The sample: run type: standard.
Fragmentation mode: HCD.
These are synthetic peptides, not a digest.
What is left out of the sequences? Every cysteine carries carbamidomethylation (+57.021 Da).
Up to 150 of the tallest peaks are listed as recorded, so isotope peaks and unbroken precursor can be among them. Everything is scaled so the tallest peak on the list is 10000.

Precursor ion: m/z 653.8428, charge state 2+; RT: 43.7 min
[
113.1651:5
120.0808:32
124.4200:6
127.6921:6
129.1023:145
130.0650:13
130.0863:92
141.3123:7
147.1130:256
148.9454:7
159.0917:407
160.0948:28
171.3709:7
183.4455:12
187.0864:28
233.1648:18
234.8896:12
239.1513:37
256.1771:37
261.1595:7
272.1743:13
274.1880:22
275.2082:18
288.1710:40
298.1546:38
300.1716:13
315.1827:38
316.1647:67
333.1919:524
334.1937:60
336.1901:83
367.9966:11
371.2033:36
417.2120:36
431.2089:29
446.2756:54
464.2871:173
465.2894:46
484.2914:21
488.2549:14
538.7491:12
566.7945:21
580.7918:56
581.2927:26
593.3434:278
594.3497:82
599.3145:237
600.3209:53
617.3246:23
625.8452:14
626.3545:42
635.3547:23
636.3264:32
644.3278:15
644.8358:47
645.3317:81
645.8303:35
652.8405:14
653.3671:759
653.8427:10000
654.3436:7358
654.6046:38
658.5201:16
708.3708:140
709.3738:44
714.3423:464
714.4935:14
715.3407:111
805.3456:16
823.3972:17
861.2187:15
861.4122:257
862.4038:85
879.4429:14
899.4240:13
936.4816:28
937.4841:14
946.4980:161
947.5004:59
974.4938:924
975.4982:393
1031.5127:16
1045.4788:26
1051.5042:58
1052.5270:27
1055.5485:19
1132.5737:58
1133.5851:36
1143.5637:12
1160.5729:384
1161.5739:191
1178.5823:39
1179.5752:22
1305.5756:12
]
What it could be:
  VRDLDDFLWK (prob. 0.99)
Modified residues: none
Chemical formula: C61H91N15O17
Precursor mass error: -0.5 ppm
Intensity explained: 92%
Bond coverage: 8 of 9
Precursor neutral mass: 1305.671 Da
Residues the ladder does not order: V1-R2
Fragment annotation: 147.1130 y1 | 333.1919 y2 | 446.2756 y3 | 593.3434 y4 | 708.3708 y5 | 823.3972 y6 | 936.4816 y7 | 1051.5042 y8 | 256.1771 b2 | 371.2033 b3 | 484.2914 b4 | 599.3145 b5 | 714.3423 b6 | 861.4122 b7 | 431.2089 b7 2+ | 974.4938 b8 | 1160.5729 b9 | 580.7918 b9 2+ | 129.1023 y1-H2O | 130.0863 y1-NH3 | 315.1827 y2-H2O | 316.1647 y2-NH3 | 239.1513 b2-NH3 | 946.4980 a8 | 1132.5737 a9 | 644.8358 parent-H2O 2+ | 645.3317 parent-NH3 2+ | 653.8427 parent 2+ | 233.1648 int. FL-CO | 261.1595 int. FL | 272.1743 int. LW-CO | 300.1716 int. LW | 120.0808 Imm-F | 159.0917 Imm-W | 160.0948 Imm-W isotope | 334.1937 y2 isotope | 581.2927 b9 2+ isotope | 594.3497 y4 isotope | 600.3209 b5 isotope | 645.8303 parent-NH3 2+ isotope | 654.3436 parent 2+ isotope | 709.3738 y5 isotope | 715.3407 b6 isotope | 937.4841 y7 isotope | 947.5004 a8 isotope | 975.4982 b8 isotope | 1133.5851 a9 isotope | 1161.5739 b9 isotope